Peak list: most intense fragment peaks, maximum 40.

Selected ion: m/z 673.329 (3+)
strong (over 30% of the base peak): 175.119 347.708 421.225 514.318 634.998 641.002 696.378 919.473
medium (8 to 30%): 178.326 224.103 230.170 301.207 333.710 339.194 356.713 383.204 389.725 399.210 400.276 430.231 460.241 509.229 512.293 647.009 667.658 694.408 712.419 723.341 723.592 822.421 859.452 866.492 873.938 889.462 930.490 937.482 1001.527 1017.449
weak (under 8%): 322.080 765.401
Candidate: (tmt)-AVNPTM(ox)AAPGS(ph)PSLSHR
P(correct): 0.99
Modifications: a TMT 6/10/11-plex tag on the N-terminus, oxidation on M6 and phosphorylation on S11 | Matched intensity: 60% | Bond coverage: 11 of 16 | From protein: Tensin-1 (Tns1, E9Q0S6) | Protein positions: 1353-1369
Assignments:
175.119: y1
230.170: cleaved tag
301.207: b1
322.080: int(PGS(ph))
383.204: y7-H3PO4 2+
399.210: y3
400.276: b2
460.241: y9-H3PO4 2+
509.229: y9 2+
512.293: y4
514.318: b3
667.658: prec-NH3 3+
694.408: b5-H2O
696.378: y6
712.419: b5
765.401: y7-H3PO4
822.421: y8-H3PO4
859.452: b6
866.492: b7-CH4SO
919.473: y9-H3PO4
930.490: b7
1001.527: b8
1017.449: y9

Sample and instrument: The sample was obtained from Mus musculus. Recorded for this sample: strain: C57BL/6J; material: quadriceps muscle; extract: TiO2 phosphopeptide enrichment (acetyl-lysine flow-through); sex: male; mixed groups: young, aged, aged + Corylin, pooled reference. Proteolysis was carried out with trypsin. The experiment used Orbitrap Fusion Lumos as its mass spectrometer.